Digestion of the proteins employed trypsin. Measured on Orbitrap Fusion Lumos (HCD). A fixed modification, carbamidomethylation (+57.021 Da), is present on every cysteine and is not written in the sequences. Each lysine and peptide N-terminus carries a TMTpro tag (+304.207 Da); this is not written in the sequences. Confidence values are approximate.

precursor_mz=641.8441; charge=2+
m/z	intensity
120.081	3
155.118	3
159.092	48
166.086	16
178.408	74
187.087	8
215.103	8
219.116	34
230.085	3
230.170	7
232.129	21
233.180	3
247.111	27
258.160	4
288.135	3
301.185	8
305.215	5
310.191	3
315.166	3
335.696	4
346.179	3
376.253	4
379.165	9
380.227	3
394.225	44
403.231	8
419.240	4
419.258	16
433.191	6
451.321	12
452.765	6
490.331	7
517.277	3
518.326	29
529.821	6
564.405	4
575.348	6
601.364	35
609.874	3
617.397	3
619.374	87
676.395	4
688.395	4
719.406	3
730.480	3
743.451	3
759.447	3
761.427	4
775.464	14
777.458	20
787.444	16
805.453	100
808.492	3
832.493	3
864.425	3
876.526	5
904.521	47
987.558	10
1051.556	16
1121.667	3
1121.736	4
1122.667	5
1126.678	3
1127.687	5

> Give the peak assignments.
232.129 -> y2 | 379.165 -> y3 | 864.425 -> y7 | 419.258 -> b1 | 518.326 -> b2 | 619.374 -> b3 | 805.453 -> b4 | 904.521 -> b5 | 1051.556 -> b6 | 215.103 -> y2-17 | 315.166 -> y3-64 | 601.364 -> b3-18 | 787.444 -> b4-18 | 987.558 -> b6-64 | 490.331 -> a2 | 777.458 -> a4 | 876.526 -> a5 | 219.116 -> internal VM(+15.99)-28 | 247.111 -> internal VM(+15.99) | 288.135 -> internal TW | 346.179 -> internal VM(+15.99)V | 433.191 -> internal WVM(+15.99) | 159.092 -> immonium W | 305.215 -> tag ion

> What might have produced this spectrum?
NVTWVM(+15.99)VN 0.99